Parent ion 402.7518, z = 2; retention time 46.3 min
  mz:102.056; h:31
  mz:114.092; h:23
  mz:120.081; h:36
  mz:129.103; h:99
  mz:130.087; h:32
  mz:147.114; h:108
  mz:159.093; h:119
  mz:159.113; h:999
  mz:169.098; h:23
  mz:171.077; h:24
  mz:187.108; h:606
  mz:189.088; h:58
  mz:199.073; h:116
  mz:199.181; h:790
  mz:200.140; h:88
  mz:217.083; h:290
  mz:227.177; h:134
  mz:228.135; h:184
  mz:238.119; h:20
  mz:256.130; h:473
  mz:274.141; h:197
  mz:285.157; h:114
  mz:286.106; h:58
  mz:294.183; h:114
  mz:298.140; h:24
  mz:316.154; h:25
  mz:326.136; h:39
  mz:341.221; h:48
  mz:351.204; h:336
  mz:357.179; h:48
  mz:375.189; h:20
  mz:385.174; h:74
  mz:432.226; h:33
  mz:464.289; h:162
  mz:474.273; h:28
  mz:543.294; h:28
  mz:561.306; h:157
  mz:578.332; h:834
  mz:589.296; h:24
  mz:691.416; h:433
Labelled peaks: 147.114 [y1+], 294.183 [y2+], 351.204 [y3+], 464.289 [y4+], 578.332 [y5+], 691.416 [y6+], 227.177 [b2+], 341.221 [b3+], 129.103 [y1-H2O+], 130.087 [y1-NH3+], 561.306 [y5-NH3+], 199.181 [a2+], 200.140 [int(IN-CO)], 228.135 [int(IN)], 285.157 [int(NIG)], 432.226 [int(NIGF)], 120.081 [F immonium]
Leading candidate: LINIGFK (confidence 99%)
Modified residues: none; Calculated mass: 803.4905 Da; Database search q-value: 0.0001; Protein's organism: Saccharomyces cerevisiae; Measured neutral mass: 803.489 Da; Order taken from the database: none

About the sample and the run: The sample is from Saccharomyces cerevisiae. Sample details: material: mitochondria; method: Orbitrap Exploris 480, DDA positive mode. The proteins were cleaved with trypsin.